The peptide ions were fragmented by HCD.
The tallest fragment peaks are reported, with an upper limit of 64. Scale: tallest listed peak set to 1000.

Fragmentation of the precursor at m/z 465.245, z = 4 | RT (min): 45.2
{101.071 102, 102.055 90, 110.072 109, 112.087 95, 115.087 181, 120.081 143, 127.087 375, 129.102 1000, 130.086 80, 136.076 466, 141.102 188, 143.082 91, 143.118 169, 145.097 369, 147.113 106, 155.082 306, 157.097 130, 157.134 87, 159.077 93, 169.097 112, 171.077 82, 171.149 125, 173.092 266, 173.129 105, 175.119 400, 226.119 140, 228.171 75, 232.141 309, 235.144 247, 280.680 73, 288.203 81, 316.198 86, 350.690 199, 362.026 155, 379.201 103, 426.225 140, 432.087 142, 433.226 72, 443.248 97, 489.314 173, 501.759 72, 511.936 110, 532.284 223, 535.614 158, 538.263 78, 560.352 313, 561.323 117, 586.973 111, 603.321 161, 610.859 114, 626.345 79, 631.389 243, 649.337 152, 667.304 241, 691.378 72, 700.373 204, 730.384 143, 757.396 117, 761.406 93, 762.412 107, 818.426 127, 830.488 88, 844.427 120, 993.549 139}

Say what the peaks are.
175.12 y_1 +R | 232.14 y_2 +G | 532.28 y_5 +GKD | 603.32 y_6 +A | 700.37 y_7 +P | 350.69 y_7++ | 757.40 y_8 +G | 379.20 y_8++ | 844.43 y_9 +S | 511.94 y_17+++ | 535.61 y_18+++ +A | 426.23 y_19++++ +P | 586.97 y_20+++ +G | 157.10 b_2 +VG | 129.10 a_2 | 226.12 GPA internal | 112.09 immonium R-NH3

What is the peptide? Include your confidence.
VGPAGPRGPAGPSGPAGKDGR, very likely, 90%